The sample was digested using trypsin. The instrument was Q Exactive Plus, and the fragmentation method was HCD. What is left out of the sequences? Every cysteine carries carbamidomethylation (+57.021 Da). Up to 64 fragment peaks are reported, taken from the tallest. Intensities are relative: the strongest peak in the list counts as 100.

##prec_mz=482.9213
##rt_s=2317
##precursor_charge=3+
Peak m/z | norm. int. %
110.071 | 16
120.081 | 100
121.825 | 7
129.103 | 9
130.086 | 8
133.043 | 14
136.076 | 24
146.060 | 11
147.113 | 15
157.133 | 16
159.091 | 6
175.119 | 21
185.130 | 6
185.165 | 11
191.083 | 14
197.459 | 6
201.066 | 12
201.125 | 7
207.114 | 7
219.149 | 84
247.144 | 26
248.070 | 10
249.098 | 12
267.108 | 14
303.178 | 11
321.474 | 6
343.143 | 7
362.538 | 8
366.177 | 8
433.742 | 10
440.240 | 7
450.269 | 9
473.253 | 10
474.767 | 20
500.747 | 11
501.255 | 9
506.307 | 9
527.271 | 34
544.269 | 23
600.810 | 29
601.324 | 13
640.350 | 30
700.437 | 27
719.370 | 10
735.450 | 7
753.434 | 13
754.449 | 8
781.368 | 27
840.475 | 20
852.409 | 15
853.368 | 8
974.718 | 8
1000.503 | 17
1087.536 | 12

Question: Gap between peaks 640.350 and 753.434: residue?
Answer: The distance between the peaks is 113.084, which fits the residue mass of leucine or isoleucine (L/I), 113.084.

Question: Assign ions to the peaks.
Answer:
m/z 110.07: imm. H
m/z 120.08: imm. F
m/z 133.04: imm. C(cam)
m/z 175.12: y1
m/z 201.13: internal LS
m/z 219.15: a2
m/z 247.14: b2
m/z 248.07: internal SC
m/z 303.18: y2
m/z 440.24: y3
m/z 500.75: y8++
m/z 527.27: y4
m/z 544.27: y9++
m/z 600.81: y10++
m/z 640.35: y5
m/z 753.43: y6
m/z 840.48: y7
m/z 1000.50: y8
m/z 1087.54: y9

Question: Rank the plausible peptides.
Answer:
1. FVLSCSLLSHQR, 99%

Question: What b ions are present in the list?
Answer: b2.

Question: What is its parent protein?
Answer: Zinc finger protein 48 (ZNF48, Q96MX3), residues 284 to 295.